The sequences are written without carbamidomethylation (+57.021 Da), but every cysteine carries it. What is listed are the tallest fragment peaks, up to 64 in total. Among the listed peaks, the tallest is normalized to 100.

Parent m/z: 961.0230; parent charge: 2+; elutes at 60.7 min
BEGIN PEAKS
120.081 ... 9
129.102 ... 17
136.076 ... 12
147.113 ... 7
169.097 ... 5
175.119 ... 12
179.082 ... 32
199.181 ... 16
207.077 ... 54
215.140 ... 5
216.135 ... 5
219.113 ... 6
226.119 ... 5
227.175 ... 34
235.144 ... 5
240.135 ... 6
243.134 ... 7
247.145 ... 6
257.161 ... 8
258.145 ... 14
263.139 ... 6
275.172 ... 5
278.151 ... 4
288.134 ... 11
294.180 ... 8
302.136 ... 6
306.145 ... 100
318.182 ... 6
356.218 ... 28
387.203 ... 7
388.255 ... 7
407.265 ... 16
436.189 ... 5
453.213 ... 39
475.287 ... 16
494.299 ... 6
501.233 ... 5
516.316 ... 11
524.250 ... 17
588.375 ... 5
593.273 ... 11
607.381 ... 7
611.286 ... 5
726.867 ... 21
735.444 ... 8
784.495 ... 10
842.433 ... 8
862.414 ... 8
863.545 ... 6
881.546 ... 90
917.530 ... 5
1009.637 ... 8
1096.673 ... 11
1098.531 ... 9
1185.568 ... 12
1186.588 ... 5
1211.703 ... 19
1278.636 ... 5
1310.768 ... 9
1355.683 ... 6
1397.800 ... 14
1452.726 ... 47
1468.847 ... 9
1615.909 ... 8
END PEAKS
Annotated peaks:
147.113 → y1 +K
275.172 → y2 +Q
388.255 → y3 +L
475.287 → y4 +S
588.375 → y5 +I
784.495 → y7 +PV
881.546 → y8 +P
1009.637 → y9 +K
1096.673 → y10 +S
1211.703 → y11 +D
1310.768 → y12 +V
1397.800 → y13 +S
1468.847 → y14 +A
1615.909 → y15 +F
207.077 → b1 +(carb)-Y
306.145 → b2 +V
453.213 → b3 +F
524.250 → b4 +A
611.286 → b5 +S
129.102 → y1-H2O
257.161 → y2-H2O
258.145 → y2-NH3
863.545 → y8-H2O
288.134 → b2-H2O
593.273 → b5-H2O
179.082 → a1
278.151 → a2
216.135 → int. SK
219.113 → int. FA
247.145 → int. VF
294.180 → int. PPV
302.136 → int. SVD
318.182 → int. VFA
407.265 → int. PPVI
494.299 → int. PPVIS
607.381 → int. PPVISL
120.081 → Imm-F
136.076 → Imm-Y
Rank 1: (carb)-YVFASVDSKPPVISLQK (0.99)
Calculated mass: 1920.0357 Da
Backbone bonds with an ion: 15 of 16
From protein: Rho guanine nucleotide exchange factor 18 (ARHGEF18, Q6ZSZ5)
Residues: 722-738
Protein's organism: Homo sapiens
Observed mass: 1920.031 Da
Order taken from the database: P11-V12

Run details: Sample: Homo sapiens. Sample details: clinical group: histologically normal; time: adult; material: monocytes; extract: basic reversed-phase peptide fractionation; method: basic reversed-phase fractionation, LTQ Orbitrap Elite; fraction: 02. Protease: trypsin. How were the ions fragmented? By HCD.